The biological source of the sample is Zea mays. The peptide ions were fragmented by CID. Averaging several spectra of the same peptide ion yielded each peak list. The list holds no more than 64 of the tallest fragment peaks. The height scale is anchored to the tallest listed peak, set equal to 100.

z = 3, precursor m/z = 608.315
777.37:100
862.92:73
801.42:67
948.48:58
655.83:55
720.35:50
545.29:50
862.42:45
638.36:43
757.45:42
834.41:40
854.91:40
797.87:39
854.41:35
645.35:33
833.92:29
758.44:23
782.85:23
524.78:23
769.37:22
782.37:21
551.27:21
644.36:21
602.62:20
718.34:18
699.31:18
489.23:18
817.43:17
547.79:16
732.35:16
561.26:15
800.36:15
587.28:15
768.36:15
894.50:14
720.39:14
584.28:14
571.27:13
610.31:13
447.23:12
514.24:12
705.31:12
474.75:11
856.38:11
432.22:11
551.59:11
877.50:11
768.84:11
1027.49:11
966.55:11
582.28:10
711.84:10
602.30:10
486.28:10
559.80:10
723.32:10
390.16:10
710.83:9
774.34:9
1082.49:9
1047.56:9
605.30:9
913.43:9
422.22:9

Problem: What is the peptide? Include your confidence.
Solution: VGLNETDEAHLVLGNNK
Match probability: 99%

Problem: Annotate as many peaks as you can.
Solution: 545.29 (y5) | 547.79 (y10²⁺) | 602.30 (parent-H2O³⁺) | 602.62 (parent-NH3³⁺) | 605.30 (y11²⁺) | 644.36 (y6) | 655.83 (y12²⁺) | 711.84 (y13-NH3²⁺) | 720.35 (y13²⁺) | 757.45 (y7) | 768.36 (y14-H2O²⁺) | 768.84 (y14-NH3²⁺) | 777.37 (y14²⁺) | 833.92 (y15²⁺) | 834.41 (y15²⁺ 13C) | 862.42 (y16²⁺) | 862.92 (y16²⁺ 13C) | 894.50 (y8)